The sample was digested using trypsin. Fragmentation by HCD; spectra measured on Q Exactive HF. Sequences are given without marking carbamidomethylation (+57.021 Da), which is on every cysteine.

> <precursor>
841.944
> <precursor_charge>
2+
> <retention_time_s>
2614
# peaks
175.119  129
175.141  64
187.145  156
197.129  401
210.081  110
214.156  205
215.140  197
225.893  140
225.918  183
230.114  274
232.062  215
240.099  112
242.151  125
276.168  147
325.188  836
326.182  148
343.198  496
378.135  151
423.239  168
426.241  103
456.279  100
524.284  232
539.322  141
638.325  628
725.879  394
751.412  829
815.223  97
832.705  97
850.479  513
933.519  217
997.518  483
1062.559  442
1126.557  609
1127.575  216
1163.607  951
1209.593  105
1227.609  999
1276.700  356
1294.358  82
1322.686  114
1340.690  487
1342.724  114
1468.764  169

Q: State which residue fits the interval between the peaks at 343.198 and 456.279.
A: It works out to 113.081, which fits leucine or isoleucine (L/I) (residue mass 113.084).

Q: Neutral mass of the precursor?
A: 1681.873 Da, found by subtracting 1.00728 from the m/z and multiplying the difference by 2.

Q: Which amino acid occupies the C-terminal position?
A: Arginine, symbol R.

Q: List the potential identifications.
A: ITQLTEM[Oxidation]VLNTFTR (0.99)

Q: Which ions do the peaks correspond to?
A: 1227.609 y10, 1163.607 y10-CH4SO, 325.188 b3-H2O, 751.412 y6, 638.325 y5, 1126.557 y9, 850.479 y7, 343.198 b3, 1340.690 y11, 997.518 y8, 1062.559 y9-CH4SO, 197.129 b2-H2O, 725.879 y12-H2O^2, 1276.700 y11-CH4SO, 230.114 int. TQ, 524.284 y4, 933.519 y8-CH4SO, 214.156 int. QL-CO, 215.140 b2, 1468.764 y12, 423.239 y3, 187.145 a2, 378.135 int. TEM[Oxidation], 276.168 y2, 539.322 b5-H2O, 175.119 y1, 242.151 int. QL, 1322.686 y11-H2O, 1209.593 y10-H2O, 456.279 b4

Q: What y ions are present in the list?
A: y1, y2, y3, y4, y5, y6, y7, y8, y9, y10, y11 and y12.